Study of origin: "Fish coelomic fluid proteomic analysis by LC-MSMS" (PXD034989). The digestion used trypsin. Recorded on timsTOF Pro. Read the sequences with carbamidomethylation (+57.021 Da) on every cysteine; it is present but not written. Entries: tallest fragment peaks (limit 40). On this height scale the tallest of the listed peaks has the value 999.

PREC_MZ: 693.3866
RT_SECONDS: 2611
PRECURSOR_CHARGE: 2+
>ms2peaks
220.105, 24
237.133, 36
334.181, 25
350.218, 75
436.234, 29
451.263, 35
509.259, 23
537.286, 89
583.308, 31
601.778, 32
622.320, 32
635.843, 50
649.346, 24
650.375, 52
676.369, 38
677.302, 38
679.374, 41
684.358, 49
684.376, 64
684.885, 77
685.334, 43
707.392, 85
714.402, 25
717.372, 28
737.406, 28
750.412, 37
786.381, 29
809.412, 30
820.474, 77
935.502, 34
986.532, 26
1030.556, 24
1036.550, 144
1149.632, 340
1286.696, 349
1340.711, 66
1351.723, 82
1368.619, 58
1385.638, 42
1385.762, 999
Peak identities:
436.234 y4
537.286 y5
650.375 y6
707.392 y7
820.474 y8
935.502 y9
1036.550 y10
1149.632 y11
1286.696 y12
237.133 b2
350.218 b3
451.263 b4
679.374 b6
684.376 p-H2O^2
1385.762 p
Likeliest peptide: VHLTDLGLTSTTK
Estimated confidence: 0.99
Formula: C60H104N16O21 | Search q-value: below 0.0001 | Residues whose order the peaks leave open: S10-K13